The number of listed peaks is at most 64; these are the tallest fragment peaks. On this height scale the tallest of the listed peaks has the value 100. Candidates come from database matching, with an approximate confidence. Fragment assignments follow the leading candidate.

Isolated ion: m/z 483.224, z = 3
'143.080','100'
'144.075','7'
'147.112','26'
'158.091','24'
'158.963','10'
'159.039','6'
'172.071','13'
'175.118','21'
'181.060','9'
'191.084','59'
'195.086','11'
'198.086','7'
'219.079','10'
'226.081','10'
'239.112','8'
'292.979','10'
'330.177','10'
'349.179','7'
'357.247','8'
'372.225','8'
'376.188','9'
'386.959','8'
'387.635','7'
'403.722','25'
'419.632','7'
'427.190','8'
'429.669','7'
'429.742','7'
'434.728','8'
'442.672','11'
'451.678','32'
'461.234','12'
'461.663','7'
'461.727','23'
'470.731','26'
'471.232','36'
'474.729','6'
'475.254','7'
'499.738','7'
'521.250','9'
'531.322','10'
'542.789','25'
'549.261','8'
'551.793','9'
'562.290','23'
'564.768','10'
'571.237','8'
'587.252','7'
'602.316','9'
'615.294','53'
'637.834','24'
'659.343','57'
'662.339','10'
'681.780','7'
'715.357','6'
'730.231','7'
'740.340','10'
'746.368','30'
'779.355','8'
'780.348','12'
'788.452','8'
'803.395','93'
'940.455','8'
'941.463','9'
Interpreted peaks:
ion	m/z
y_1 +R	175.118
y_3 +NS	376.188
y_4 +V	475.254
y_5 +S	562.290
y_6 +P	659.343
y_6^2	330.177
y_7 +S	746.368
y_8 +G	803.395
y_9 +H	940.455
y_9^2	470.731
y_10^2 +T	521.250
y_11^2 +S	564.768
y_12^2 +T	615.294
b_2 +SM	219.079
y_1-17	158.091
y_9-18^2	461.727
a_2	191.084
int. HG	195.086
int. TH	239.112
int. TSTH	427.190
y_9 isotope	941.463
Best candidate: SMTSTHGSPSVNSR
Confidence in the match: 99%
Protein: Centrosomal protein 170 (Cep170, A0A0G2K315); Species: Rattus norvegicus; Neutral mass: 1446.650 Da; Order not fixed by the main ion series: S1-M2, N12-S13

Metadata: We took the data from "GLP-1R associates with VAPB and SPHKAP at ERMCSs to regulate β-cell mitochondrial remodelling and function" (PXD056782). Organism: Rattus norvegicus. The study asks how the activated GLP-1 receptor in pancreatic beta cells links to mitochondrial remodelling. Anti-FLAG co-immunoprecipitates from rat INS-1 832/3 cells stably expressing SNAP/FLAG-tagged human GLP-1R were analysed by label-free LC-MS/MS to define receptor interactors under vehicle versus brief agonist stimulation. The peptides result from digestion with trypsin. Peptides were fragmented with HCD and the spectra were recorded on Q Exactive.